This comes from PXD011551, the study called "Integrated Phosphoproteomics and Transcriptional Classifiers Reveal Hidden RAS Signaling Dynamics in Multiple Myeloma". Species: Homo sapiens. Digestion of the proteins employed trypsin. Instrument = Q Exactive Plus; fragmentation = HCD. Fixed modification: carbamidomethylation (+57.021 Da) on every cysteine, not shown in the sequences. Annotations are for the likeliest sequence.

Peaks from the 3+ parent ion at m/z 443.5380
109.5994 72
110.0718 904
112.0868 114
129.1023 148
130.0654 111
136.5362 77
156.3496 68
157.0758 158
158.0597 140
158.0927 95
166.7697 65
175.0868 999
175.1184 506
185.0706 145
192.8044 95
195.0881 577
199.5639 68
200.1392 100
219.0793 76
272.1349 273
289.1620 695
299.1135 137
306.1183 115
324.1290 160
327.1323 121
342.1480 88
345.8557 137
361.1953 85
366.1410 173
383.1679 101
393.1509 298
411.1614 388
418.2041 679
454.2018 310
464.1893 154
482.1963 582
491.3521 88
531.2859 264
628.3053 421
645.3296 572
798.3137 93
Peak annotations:
m/z 175.1184: y1 +R
m/z 289.1620: y2 +N
m/z 418.2041: y3 +E
m/z 531.2859: y4 +L
m/z 798.3137: b5
m/z 158.0927: y1-NH3
m/z 272.1349: y2-NH3
m/z 112.0868: R-NH3 immonium
Candidates, best first:
1. [Acetyl]-MMRRT[Phospho]LENR (0.99)
PTMs: acetylation on the N-terminus and phosphorylation on T5 | Elemental formula: C49H90N19O18PS2 | Calculated monoisotopic mass: 1327.5890 Da | Intensity explained: 26% | Bond coverage: 4 of 8 | Protein: CBY1-interacting BAR domain-containing protein 1 (CIBAR1, A1XBS5) | Measured neutral mass: 1327.592 Da | Residues whose order the peaks leave open: M1-T5